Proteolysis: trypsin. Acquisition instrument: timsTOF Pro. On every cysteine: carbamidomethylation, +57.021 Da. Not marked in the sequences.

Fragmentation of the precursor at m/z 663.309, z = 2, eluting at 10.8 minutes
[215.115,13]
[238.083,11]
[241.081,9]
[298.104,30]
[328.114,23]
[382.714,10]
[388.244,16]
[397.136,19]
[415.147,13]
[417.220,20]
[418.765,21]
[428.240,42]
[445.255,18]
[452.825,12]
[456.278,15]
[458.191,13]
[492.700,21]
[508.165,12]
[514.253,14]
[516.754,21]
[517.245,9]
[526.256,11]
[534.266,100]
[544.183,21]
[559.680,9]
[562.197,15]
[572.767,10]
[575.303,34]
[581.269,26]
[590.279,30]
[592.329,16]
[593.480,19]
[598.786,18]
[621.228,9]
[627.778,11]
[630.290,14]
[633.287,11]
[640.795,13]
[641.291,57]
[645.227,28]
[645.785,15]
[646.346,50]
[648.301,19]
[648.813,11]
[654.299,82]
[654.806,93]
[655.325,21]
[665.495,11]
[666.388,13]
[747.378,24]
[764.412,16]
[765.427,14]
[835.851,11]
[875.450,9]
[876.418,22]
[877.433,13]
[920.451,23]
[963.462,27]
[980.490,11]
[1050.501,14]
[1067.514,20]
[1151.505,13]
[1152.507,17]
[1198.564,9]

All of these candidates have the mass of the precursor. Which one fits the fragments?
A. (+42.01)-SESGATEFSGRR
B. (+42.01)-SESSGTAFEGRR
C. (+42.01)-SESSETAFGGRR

Answer: C
Matched b and y ions per candidate: 6 for A, 6 for B and 11 for C.

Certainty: confident, 99%
Peak annotations: 388.244 (y3), 445.255 (y4), 592.329 (y5), 764.412 (y7), 382.714 (y7^2), 980.490 (y9), 1067.514 (y10), 534.266 (y10^2), 598.786 (y11^2), 562.197 (b5), 1151.505 (b11), 428.240 (y4-NH3), 575.303 (y5-NH3), 646.346 (y6-NH3), 747.378 (y7-NH3), 875.450 (y8-H2O), 876.418 (y8-NH3), 963.462 (y9-NH3), 1050.501 (y10-NH3), 590.279 (y11-NH3^2), 241.081 (b2-H2O), 328.114 (b3-H2O), 415.147 (b4-H2O), 544.183 (b5-H2O), 645.227 (b6-H2O), 654.299 (p-H2O^2), 654.806 (p-NH3^2), 1152.507 (b11 iso1)